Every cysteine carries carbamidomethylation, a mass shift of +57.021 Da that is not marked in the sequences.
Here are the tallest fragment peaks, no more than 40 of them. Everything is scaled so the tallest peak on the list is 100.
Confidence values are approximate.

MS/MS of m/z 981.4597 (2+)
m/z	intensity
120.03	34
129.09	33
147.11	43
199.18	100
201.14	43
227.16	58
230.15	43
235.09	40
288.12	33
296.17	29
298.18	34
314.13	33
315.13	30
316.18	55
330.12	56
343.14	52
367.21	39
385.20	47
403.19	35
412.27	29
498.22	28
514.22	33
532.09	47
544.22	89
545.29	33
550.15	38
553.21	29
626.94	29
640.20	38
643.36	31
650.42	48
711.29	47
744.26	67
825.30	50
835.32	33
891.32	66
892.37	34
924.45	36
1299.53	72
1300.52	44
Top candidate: FSLSDLPYDVNASGGYEK
Certainty: 0.99
Modifications: none; Calculated monoisotopic mass: 1960.9054 Da; Error: -0.3 ppm; Intensity explained: 33%; Protein: Zinc finger protein Eos (Ikzf4, Q8C208); Species: Mus musculus; Order not shown by the fragments: F1-S2, L3-D5, P7-D9, G14-E17
Fragment assignments:
m/z 147.11: y1
m/z 553.21: y5
m/z 640.20: y6
m/z 711.29: y7
m/z 825.30: y8
m/z 924.45: y9
m/z 1299.53: y12
m/z 650.42: y12^2
m/z 235.09: b2
m/z 550.15: b5
m/z 129.09: y1-18
m/z 330.12: b3-18
m/z 1300.52: y12 M+1

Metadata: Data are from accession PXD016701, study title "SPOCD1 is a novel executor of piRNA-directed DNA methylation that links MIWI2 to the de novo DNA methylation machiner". This one is from Mus musculus. Recorded for this sample: material: foetal testis; time: embryonic day 16.5; genotype: Spocd1 HA-tagged (Spocd1HA/+); treatment: benzonase; extract: anti-HA immunoprecipitation. Protease: trypsin. Acquisition: HCD on Orbitrap Fusion Lumos. Fragment m/z values are accurate only to about 0.5.